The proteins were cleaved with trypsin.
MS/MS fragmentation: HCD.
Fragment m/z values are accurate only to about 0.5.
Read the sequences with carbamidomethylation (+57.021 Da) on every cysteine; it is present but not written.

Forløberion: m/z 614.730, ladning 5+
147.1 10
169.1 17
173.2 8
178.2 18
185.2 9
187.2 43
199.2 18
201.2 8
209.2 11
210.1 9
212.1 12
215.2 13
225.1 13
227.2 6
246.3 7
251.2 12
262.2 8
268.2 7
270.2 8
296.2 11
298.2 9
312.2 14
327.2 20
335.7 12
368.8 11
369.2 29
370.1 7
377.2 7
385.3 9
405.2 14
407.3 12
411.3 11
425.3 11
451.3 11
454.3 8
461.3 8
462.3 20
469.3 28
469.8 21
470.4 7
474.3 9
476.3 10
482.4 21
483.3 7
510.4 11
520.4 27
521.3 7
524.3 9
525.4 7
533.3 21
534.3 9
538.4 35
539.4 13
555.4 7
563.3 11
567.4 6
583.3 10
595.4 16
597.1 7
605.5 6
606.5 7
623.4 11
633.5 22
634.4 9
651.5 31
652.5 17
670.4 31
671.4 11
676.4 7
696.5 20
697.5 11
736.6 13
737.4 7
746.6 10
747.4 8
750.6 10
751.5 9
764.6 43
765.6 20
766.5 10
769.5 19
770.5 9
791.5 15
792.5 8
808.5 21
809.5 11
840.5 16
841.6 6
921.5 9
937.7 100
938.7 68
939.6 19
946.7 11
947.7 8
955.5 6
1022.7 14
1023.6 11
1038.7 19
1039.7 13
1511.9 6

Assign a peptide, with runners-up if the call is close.
LLSHSLLVTLACHLPNDFTPAVHASLDK
Estimated probability: 0.99

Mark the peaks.
y1+ = 147.1 | a2+ = 199.2 | b2+ = 227.2 | y2+ = 262.2 | b3-H2O+ = 296.2 | y6++ = 335.7 | y7++ = 385.3 | b4+ = 451.3 | y4+ = 462.3 | y9++ = 469.3 | y5+ = 533.3 | y5+ iso1 = 534.3 | b5+ = 538.4 | b6-H2O+ = 633.5 | b6-H2O+ iso1 = 634.4 | b6+ = 651.5 | y6+ = 670.4 | y6+ iso1 = 671.4 | y20+++ or a7+ = 736.6 | b7-H2O+ = 746.6 | b7+ = 764.6 | b7+ iso1 = 765.6 | y7+ = 769.5 | y7+ iso1 = 770.5 | y8+ = 840.5 | y8+ iso1 = 841.6 | y9+ = 937.7 | y9+ iso1 = 938.7 | b9-H2O+ = 946.7 | b9-H2O+ iso1 = 947.7 | y10+ = 1038.7 | y10+ iso1 = 1039.7 | y14+ = 1511.9

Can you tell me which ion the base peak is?
The ion y9+ gives the peak at m/z 937.7; it corresponds to the last 9 residues (PAVHASLDK), charge 1+.